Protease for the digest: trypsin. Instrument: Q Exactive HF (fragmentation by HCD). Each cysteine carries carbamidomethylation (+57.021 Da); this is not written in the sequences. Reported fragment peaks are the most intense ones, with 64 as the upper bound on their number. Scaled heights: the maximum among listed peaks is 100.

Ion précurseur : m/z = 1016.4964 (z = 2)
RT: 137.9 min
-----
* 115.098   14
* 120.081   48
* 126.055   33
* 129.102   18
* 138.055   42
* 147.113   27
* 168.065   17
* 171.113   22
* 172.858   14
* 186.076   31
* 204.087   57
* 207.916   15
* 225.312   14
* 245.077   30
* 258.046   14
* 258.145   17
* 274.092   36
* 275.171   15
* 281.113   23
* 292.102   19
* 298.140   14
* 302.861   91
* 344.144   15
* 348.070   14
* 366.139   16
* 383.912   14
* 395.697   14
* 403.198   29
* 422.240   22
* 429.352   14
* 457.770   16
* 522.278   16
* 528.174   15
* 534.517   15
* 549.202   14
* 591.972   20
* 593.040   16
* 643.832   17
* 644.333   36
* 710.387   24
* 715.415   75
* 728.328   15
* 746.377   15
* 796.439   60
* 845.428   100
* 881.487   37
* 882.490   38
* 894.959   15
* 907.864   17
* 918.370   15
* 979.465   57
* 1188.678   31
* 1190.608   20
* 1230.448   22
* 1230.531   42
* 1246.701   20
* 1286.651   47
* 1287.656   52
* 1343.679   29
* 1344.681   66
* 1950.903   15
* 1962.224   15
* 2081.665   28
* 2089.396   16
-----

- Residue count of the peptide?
  18 residues.

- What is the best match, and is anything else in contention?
  EDVPTFGPPLPS(+79.97)PPVFQK
Certainty: confident

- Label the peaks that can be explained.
  y6+ at 715.415, y8+ at 979.465, y11+ isotope at 1287.656, immonium F at 120.081, y11+ at 1286.651, y8-H3PO4+ isotope at 882.490, y8-H3PO4+ at 881.487, y11-H3PO4+ at 1188.678, b2+ at 245.077, y12+ at 1343.679, int PTFG at 403.198, y1+ at 147.113, y3+ at 422.240, y1-H2O+ at 129.102, y11++ at 643.832, y2-NH3+ at 258.145, b3+ at 344.144, y2+ at 275.171, b7-H2O+ at 728.328

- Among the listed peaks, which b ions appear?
  b2 and b3.

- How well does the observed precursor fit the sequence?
  The calculated m/z is 1016.4950, so the error is +1.4 ppm.

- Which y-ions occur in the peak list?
  y1, y2, y3, y6, y8, y11 and y12.